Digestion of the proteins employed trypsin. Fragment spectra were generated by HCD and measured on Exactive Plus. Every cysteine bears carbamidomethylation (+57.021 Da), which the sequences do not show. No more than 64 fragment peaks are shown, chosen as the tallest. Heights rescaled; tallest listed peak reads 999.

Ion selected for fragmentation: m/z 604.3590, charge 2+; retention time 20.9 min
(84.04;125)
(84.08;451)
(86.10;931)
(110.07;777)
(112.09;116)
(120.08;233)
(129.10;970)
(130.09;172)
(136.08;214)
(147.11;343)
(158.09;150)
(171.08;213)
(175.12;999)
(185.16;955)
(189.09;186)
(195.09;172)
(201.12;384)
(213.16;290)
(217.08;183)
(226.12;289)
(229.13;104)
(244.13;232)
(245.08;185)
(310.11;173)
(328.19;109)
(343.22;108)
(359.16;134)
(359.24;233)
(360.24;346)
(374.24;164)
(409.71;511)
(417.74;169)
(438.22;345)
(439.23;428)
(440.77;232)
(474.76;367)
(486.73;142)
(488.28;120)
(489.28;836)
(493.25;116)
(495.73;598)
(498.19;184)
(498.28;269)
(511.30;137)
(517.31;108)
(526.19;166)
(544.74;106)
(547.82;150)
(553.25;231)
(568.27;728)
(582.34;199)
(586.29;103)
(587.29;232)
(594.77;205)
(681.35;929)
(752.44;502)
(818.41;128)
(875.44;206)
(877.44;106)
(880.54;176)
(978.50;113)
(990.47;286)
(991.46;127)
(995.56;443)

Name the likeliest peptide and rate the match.
LVDKGLAHNIK
Certainty: very strong, 99%

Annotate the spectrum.
84.08,immonium K-NH3
86.10,immonium L/I
110.07,immonium H
129.10,y(1)-H2O+
130.09,y(1)-NH3+
147.11,y(1)+
185.16,a(2)+
213.16,b(2)+
328.19,b(3)+
374.24,y(3)+
417.74,b(8)++
440.77,y(8)++
474.76,b(9)++
489.28,y(9)-H2O++
498.28,y(9)++
511.30,y(4)+
547.82,y(10)++
582.34,y(5)+
752.44,y(7)+
880.54,y(8)+
995.56,y(9)+
Probably mixed in: TDDGHLETYR (2+), giving y(1)+ 175.12, b(2)+ 217.08, y(3)+ 439.23, b(5)+ 526.19, y(4)+ 568.27, y(5)+ 681.35, y(6)+ 818.41, y(7)+ 875.44, y(8)+ 990.47